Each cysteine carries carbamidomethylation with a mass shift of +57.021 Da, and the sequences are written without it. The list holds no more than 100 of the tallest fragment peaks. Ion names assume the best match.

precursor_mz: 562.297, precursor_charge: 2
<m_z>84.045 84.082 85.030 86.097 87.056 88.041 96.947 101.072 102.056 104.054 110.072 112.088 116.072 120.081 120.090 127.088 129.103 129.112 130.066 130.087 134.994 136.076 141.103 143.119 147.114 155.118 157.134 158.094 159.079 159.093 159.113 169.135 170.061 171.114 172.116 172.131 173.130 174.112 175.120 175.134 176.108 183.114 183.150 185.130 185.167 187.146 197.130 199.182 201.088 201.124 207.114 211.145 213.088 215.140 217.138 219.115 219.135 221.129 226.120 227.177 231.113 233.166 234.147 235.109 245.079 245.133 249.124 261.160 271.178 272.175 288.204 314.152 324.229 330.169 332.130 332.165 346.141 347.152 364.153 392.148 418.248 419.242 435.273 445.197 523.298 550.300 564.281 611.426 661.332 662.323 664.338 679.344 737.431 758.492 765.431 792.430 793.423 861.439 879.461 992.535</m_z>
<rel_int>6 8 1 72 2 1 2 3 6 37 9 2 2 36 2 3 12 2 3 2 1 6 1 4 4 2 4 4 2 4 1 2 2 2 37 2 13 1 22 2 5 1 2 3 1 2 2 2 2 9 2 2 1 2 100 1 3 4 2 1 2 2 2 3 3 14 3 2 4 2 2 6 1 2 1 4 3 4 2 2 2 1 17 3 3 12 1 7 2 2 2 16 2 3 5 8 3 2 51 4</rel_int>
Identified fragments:
84.045 imm. E-H2O
86.097 imm. L/I
88.041 imm. D
102.056 imm. E
104.054 imm. M
112.088 imm. R-NH3
120.081 imm. F
158.094 y1-NH3
173.130 internal IS-CO
175.120 y1
183.114 internal IS-H2O
201.124 internal IS
217.138 a2
233.166 internal FL-CO
245.079 internal ED
245.133 b2
261.160 internal FL
271.178 y2-NH3
288.204 y2
314.152 b3-H2O
330.169 internal SIE
332.165 b3
392.148 internal EDF
418.248 y3-NH3
435.273 y3
445.197 internal SIED
550.300 y4
661.332 y5-H2O
662.323 y5-NH3
679.344 y5
792.430 y6
879.461 y7
First choice: MISIEDFLR
Assignment confidence: 0.99
Modified residues: none
Elemental formula: C50H82N12O15S
Calculated monoisotopic mass: 1122.5743 Da
Cleavages seen: 7 of 8
Organism: Kuenenia stuttgartiensis
Measured neutral mass: 1122.579 Da
Order taken from the database: M1-I2

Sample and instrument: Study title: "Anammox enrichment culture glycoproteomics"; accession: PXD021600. Species in the dataset: Candidatus Kuenenia stuttgartensis and Candidatus Brocadia sapporoensis. Sample conditions: material: enrichment culture biomass. Digestion enzyme: trypsin. Note that the data were acquired on Q Exactive with HCD fragmentation.